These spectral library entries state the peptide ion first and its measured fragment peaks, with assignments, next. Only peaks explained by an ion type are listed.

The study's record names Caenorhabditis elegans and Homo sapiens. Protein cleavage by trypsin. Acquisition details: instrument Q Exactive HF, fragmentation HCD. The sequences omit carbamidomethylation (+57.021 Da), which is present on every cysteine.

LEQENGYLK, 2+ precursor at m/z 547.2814
(84.045,16) immonium E-18;(84.081,16) immonium K-17;(86.097,100) immonium L/I;(87.056,4) immonium N;(101.072,20) immonium Q;(102.056,20) immonium E;(129.103,29) y1-18;(130.087,17) y1-17;(136.076,30) immonium Y;(147.113,34) y1;
(215.139,48) a2;(240.098,7) int(EQ-18);(243.134,17) b2;(258.108,3) int(EQ);(260.197,12) y2;(335.135,4) int(NGY);(417.214,6) y7-18^2;(480.285,7) y4;(594.326,7) y5;(723.368,6) y6;
(833.421,4) y7-18;(834.401,10) y7-17;(851.425,9) y7;(980.477,6) y8
Confidence: 0.99

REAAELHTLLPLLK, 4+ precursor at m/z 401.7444
(129.102,40) y1-18;(130.087,32) y1-17;(147.113,72) y1;(183.150,31) int(LP-28);(187.145,6) y3^2;(199.180,13) int(LL-28);(201.086,6) int(EA);(211.144,42) int(LP);(227.175,10) int(LL);(235.669,24) y4^2;
(242.185,6) y2-18;(260.197,55) y2;(286.150,14) b2;(324.228,9) int(LLP);(329.193,7) a3;(357.187,17) b3;(373.280,11) y3;(404.210,42) b7^2;(428.223,9) b4;(445.728,100) b8-18^2;
(454.732,63) b8^2;(470.333,42) y4;(502.271,11) b9-18^2;(511.275,10) b9^2;(535.323,6) parent^3;(557.268,9) b5;(670.356,37) b6
Confidence: 0.99